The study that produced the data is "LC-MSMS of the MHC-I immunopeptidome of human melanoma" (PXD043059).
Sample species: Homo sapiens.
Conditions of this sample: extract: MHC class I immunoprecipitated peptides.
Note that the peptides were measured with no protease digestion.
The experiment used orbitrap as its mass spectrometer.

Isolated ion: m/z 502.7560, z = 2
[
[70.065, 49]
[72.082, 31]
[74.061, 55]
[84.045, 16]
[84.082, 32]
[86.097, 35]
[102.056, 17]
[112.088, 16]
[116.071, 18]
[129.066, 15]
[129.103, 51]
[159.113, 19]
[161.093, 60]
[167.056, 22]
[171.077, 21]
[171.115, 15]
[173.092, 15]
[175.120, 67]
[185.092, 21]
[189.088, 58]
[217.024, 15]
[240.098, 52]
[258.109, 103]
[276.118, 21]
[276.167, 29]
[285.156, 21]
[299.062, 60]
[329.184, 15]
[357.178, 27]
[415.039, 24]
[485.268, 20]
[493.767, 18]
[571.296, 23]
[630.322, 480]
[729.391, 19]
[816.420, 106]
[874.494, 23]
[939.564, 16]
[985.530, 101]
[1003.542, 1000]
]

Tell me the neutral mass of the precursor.
Taking the proton mass 1.00728 off the m/z and then multiplying by 2 gives 1003.497 Da.

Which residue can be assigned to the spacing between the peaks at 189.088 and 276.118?
Observed 87.030, residue mass 87.032, matched to serine (S).

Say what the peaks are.
175.120,y1
276.167,y2
630.322,y5
729.391,y6
816.420,y7
189.088,b2
276.118,b3
171.077,b2-H2O
258.109,b3-H2O
357.178,b4-H2O
74.061,a1
161.093,a2
70.065,P immonium
72.082,V immonium
84.045,E-H2O immonium
102.056,E immonium
112.088,R-NH3 immonium

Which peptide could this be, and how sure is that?
1. TSSVPQETR | 99%

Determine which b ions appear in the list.
b2 and b3.

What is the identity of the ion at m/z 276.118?
The ion observed at m/z 276.118 is b3. It represents the first 3 residues (TSS), charge 1+.

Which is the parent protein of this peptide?
Histone-lysine N-methyltransferase SETD5 (SETD5, Q9C0A6), residues 796 to 804.

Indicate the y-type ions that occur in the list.
y1, y2, y5, y6 and y7.